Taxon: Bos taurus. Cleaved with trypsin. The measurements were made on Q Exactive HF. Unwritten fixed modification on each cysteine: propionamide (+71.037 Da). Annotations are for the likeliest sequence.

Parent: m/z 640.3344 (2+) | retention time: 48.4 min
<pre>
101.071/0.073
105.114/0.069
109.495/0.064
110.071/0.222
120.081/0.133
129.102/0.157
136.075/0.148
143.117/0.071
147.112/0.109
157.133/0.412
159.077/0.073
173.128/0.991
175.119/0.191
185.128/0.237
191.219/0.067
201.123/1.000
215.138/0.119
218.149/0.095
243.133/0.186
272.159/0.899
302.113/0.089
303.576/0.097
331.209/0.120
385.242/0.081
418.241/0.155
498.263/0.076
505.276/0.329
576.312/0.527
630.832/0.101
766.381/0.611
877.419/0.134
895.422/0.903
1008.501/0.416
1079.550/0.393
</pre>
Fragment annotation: 157.133 -> LA-CO internal, 159.077 -> AS internal, 173.128 -> a2, 175.119 -> y1, 185.128 -> LA internal, 201.123 -> b2, 215.138 -> LE-CO internal, 243.133 -> LE internal, 272.159 -> b3, 331.209 -> y3, 385.242 -> b4, 418.241 -> y4, 505.276 -> y5, 576.312 -> y6, 766.381 -> y7, 877.419 -> y8-H2O, 895.422 -> y8, 1008.501 -> y9, 1079.550 -> y10
Candidates, best first:
* SLALEW[Trp->Kynurenin]ASSGVR (good)
PTMs: oxidation to kynurenine on W6
Elemental formula: C55H90N16O19
Monoisotopic mass: 1278.6568 Da
Mass error: -2.0 ppm
Cleavages seen: 9 of 11
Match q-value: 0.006
Protein: Peroxisomal trans-2-enoyl-CoA reductase (PECR, A0AAA9TJG9)
Residues: 206-217
Precursor neutral mass: 1278.654 Da